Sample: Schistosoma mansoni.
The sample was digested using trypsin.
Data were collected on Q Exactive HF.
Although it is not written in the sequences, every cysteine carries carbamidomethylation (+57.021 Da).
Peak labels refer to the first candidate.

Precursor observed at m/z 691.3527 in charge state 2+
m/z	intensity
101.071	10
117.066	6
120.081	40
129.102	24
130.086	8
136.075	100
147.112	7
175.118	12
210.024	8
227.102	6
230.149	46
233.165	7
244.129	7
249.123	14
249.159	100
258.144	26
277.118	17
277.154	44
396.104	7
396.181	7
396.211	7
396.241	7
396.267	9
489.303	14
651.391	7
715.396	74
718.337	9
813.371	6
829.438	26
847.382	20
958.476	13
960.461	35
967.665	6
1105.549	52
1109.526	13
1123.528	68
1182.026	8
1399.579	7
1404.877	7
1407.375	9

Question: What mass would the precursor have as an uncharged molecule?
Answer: The m/z less the proton mass (1.00728), all multiplied by 2, is 1380.691 Da.

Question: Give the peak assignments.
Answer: 147.112 = y1 +K, 489.303 = y4 +TLQ, 715.396 = y6 +PE, 829.438 = y7 +N, 958.476 = y8 +E, 1105.549 = y9 +F, 277.154 = b2 +YL, 129.102 = y1-H2O, 130.086 = y1-NH3, 258.144 = y2-NH3, 249.159 = a2, 227.102 = PE internal, 249.123 = FE-CO internal, 277.118 = FE internal, 101.071 = imm Q, 120.081 = imm F, 136.075 = imm Y

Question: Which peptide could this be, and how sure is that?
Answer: YLFENPETLQK
Reliability: very strong, 99%
Other possibilities: -

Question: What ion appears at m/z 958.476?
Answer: Peak at m/z 958.476, assigned y8: the last 8 residues (ENPETLQK), charge 1+.